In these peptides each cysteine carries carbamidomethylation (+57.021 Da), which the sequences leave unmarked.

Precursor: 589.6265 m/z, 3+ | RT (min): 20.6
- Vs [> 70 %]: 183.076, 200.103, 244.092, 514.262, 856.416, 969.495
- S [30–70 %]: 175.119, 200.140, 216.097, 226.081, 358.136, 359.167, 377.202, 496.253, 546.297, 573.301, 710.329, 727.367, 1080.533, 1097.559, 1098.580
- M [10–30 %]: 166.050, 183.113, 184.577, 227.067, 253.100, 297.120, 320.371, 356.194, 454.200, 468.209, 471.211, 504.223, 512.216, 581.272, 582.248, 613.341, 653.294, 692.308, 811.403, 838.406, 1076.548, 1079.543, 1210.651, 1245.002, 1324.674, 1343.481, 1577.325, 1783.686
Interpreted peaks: 377.20 = y3, 514.26 = y4, 613.34 = y5, 727.37 = y6, 856.42 = y7, 969.50 = y8, 1097.56 = y9, 1210.65 = y10, 1324.67 = y11, 200.10 = b2, 496.25 = y4-H2O, 838.41 = y7-H2O, 1079.54 = y9-H2O, 1080.53 = y9-NH3, 183.08 = b2-NH3, 297.12 = b3-NH3, 653.29 = b6-NH3, 216.10 = int(NE-CO), 226.08 = int(NE-H2O), 244.09 = int(NE), 356.19 = int(NIQ), 358.14 = int(NEN)
Sequence: AQNENIQIENVHTEK (high, 99%)
Mods: none
Calculated monoisotopic mass: 1765.8595 Da
Intensity explained: 62%
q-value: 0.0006
Measured neutral mass: 1765.858 Da
Residues whose order the peaks leave open: A1-Q2, N3-E4, T13-K15

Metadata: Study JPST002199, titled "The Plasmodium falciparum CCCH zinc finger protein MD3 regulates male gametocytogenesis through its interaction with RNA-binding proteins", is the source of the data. Experimental condition: organism: Plasmodium falciparum. The proteins had been digested by trypsin. The experiment used HCD for fragmentation.